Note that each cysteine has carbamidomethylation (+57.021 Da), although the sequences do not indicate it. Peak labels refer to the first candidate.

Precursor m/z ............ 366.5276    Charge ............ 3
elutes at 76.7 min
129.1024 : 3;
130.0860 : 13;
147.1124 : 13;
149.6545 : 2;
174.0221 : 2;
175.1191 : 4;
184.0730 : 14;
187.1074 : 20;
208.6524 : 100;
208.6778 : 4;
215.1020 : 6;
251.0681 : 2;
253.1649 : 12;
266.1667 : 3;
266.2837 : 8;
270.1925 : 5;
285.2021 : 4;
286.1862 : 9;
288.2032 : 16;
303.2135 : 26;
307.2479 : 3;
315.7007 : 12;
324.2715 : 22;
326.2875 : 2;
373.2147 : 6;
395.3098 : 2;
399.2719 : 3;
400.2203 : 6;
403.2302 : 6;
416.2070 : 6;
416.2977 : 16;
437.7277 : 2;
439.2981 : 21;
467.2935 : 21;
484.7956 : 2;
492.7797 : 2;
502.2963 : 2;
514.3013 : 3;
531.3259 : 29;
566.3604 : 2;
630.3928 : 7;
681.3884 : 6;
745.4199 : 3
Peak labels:
129.1024 → y1-H2O
130.0860 → y1-NH3
147.1124 → y1
266.1667 → y4(2+)
315.7007 → y5(2+)
373.2147 → y6(2+)
514.3013 → y4-NH3
531.3259 → y4
630.3928 → y5
745.4199 → y6
Best hit: HSQDVLRDK (prob. 0.95)
PTMs: none; Formula: C45H76N16O16; Calculated mass: 1096.5625 Da; Intensity explained: 21%; Backbone bonds with an ion: 4 of 8; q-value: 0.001; Measured neutral mass: 1096.561 Da; Residues the ladder does not order: H1-Q3, L6-D8

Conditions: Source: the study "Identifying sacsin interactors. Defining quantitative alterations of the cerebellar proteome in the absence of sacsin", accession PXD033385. The study's record names Homo sapiens and Mus musculus. Recorded for this sample: strain: C57BL/6; material: cerebellum; genotype: wild type; extract: whole tissue lysate (8 M urea); method: Orbitrap Exploris 480. The protease used was trypsin. Frag. method: HCD.